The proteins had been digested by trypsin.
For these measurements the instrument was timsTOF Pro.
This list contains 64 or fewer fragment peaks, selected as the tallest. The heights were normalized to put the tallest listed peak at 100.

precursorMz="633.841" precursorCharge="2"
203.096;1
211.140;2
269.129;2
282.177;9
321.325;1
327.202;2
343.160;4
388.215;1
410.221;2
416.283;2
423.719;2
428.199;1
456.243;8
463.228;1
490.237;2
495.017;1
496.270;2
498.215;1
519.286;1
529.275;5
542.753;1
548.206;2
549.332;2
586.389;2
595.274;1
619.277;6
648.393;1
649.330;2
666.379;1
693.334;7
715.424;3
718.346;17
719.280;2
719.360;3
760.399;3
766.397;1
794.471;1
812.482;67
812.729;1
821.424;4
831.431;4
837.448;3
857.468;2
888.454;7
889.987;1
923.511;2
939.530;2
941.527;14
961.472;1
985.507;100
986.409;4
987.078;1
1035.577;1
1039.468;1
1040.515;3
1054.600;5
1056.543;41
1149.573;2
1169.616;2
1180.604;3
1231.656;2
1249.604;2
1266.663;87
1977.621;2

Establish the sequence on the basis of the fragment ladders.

The 2+ precursor ion, m/z 633.841, has neutral mass 1265.667 Da.

With water plus a proton (19.018) as the starting point, the y ladder from the C-terminus reads:
y(n) 490.237: +471.219 = an unread stretch
y(n) 619.277: +129.040 = E
y(n) 718.346: +99.069 = V
y(n) 831.431: +113.085 = L/I
y(n) 888.454: +57.023 = G
y(n) 985.507: +97.053 = P
y(n) 1056.543: +71.036 = A
y(n) 1169.616: +113.073 = L/I
What is left from the last y ion to MH+: 97.06 = P

The b series goes from the N-terminus, and its starting value is a proton (1.007):
b2 211.140: +210.133 = a gap consistent with L/I + P
b3 282.177: +71.037 = A
b(n) 549.332: +267.155 = an unread stretch
b(n) 648.393: +99.061 = V

Partial sequence: PLAPGLVE[471.219 Da]. Each L may be isoleucine.

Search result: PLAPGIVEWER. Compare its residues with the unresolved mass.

- WER: calculated 471.223, observed 471.219
Peptide mass: 1265.677 Da (calculated).

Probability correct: 99%
Interpreted peaks: b2 = 211.140; b3 = 282.177; y3 = 490.237; internal-PGIVE = 496.270; b6 = 549.332; y4 = 619.277; b7 = 648.393; y5 = 718.346; y6 = 831.431; y7 = 888.454; y8 = 985.507; y9 = 1056.543; y10 = 1169.616